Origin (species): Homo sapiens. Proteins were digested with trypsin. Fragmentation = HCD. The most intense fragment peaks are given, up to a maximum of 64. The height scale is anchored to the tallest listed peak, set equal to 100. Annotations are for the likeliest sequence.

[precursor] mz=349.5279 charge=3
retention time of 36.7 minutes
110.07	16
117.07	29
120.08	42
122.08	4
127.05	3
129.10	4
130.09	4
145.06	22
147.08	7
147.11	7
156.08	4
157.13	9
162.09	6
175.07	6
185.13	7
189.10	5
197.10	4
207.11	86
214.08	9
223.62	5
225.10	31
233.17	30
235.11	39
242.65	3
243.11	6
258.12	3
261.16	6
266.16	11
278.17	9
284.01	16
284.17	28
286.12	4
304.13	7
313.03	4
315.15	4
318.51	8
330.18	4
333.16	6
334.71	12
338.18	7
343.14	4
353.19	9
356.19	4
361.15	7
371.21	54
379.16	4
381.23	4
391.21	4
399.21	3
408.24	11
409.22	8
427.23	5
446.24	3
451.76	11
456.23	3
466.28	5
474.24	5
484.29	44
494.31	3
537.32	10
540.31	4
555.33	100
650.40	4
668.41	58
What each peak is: y1 (147.11), y2 (284.17), y3 (371.21), y4 (484.29), y4^2 (242.65), y5 (555.33), y5^2 (278.17), y6 (668.41), y6^2 (334.71), y7^2 (408.24), y8^2 (451.76), b2 (145.06), b4 (379.16), y1-H2O (129.10), y1-NH3 (130.09), y2-H2O (266.16), y3-H2O (353.19), y4-H2O (466.28), y5-H2O (537.32), y6-H2O (650.40), b2-H2O (127.05), b3-H2O (214.08), b4-H2O (361.15), b5-H2O (474.24), a2 (117.07), int(SS-CO) (147.08), int(IA-CO) (157.13), int(SS) (175.07), int(IA) (185.13), int(SH-CO) (197.10), int(SF-CO) (207.11), int(SH) (225.10), int(FI-CO) (233.17), int(SF) (235.11), int(FI) (261.16), int(LSH) (338.18), int(ALSH) (409.22), H immonium (110.07), F immonium (120.08)
Putative peptide: GSSFIALSHK
Confidence: firm
Runners-up: none found
PTMs: none; Calculated monoisotopic mass: 1045.5556 Da; Matched intensity: 86%; Cleavages seen: 8 of 9; Residues the ladder does not order: G1-S2